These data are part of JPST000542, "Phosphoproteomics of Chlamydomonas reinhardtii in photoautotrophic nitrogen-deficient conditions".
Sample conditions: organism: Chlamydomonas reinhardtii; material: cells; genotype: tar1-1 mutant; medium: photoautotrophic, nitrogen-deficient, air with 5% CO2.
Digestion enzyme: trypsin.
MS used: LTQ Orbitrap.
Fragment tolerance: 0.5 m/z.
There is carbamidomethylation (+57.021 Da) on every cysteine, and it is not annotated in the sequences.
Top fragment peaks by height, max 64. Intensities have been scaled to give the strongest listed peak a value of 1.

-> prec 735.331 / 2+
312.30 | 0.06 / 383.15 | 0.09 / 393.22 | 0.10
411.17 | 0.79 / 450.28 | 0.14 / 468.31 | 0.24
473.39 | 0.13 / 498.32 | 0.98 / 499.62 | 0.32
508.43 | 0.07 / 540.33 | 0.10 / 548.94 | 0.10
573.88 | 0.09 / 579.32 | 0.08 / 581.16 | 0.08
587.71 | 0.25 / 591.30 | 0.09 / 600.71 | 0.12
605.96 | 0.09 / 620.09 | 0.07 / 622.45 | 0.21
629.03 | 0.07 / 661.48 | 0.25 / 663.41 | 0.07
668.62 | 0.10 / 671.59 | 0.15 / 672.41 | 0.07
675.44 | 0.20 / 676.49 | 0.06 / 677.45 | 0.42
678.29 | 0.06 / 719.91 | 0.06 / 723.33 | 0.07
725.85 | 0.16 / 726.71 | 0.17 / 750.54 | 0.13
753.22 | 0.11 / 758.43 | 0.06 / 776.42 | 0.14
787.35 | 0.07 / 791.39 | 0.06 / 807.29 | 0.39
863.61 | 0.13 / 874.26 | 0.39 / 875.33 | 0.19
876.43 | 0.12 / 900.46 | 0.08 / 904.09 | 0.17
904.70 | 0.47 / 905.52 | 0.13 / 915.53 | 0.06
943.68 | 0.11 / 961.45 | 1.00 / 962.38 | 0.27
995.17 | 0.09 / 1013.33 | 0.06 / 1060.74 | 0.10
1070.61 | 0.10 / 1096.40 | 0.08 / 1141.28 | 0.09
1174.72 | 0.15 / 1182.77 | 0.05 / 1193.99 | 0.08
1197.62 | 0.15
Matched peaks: y4 498.32; y6 +AT[Phospho] 750.54; y7 +G 807.29; y8 +P 904.70; y9 +G 961.45; y10 +V 1060.74; y12 +GG 1174.72; y12^2 587.71; y13^2 +S[Phospho] 671.59; b8 663.41; b10 +GA 791.39; y5-H3PO4 581.16; y9-H3PO4 863.61; b5-H3PO4 312.30; b6-H3PO4 411.17; b7-H3PO4 468.31; b11-H3PO4 874.26; b14-H3PO4 1197.62; y13-H3PO4^2 or b9-H3PO4 622.45; b11-H3PO4 M+1 875.33; y8 M+1 905.52; y9 M+1 962.38
What it could be:
  AGS[Phospho]GGVGPGAT[Phospho]PLIR (99%)
Chemical formula: C56H98N18O24P2; Calculated mass: 1468.6477 Da; Matched intensity: 57%; Backbone bonds with an ion: 9 of 14; Precursor neutral mass: 1468.647 Da